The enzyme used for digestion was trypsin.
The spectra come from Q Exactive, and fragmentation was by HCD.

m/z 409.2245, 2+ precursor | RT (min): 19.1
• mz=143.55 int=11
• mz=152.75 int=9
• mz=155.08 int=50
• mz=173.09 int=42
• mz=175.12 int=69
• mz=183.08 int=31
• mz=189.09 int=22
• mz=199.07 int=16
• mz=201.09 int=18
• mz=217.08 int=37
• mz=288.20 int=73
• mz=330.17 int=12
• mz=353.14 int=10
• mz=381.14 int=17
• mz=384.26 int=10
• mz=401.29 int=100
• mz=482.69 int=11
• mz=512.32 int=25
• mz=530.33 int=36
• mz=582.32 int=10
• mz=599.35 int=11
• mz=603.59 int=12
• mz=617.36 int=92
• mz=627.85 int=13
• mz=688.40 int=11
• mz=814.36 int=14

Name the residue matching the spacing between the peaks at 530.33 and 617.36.
Peak-to-peak difference 87.03; matches serine (S), residue mass 87.03.

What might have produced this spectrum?
EASELLR, probability 0.99

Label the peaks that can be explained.
173.09 [a2] | 175.12 [y1] | 183.08 [b2-H2O] | 189.09 [int. SE-CO] | 199.07 [int. SE-H2O] | 201.09 [b2] | 217.08 [int. SE] | 288.20 [y2] | 330.17 [int. SEL] | 384.26 [y3-NH3] | 401.29 [y3] | 512.32 [y4-H2O] | 530.33 [y4] | 599.35 [y5-H2O] | 617.36 [y5] | 688.40 [y6]

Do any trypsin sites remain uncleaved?
No, none.

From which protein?
Unconventional myosin-Ic (MYO1C, O00159), residues 842 to 848; it is shared, with other genes numbering 1.

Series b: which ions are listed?
b2.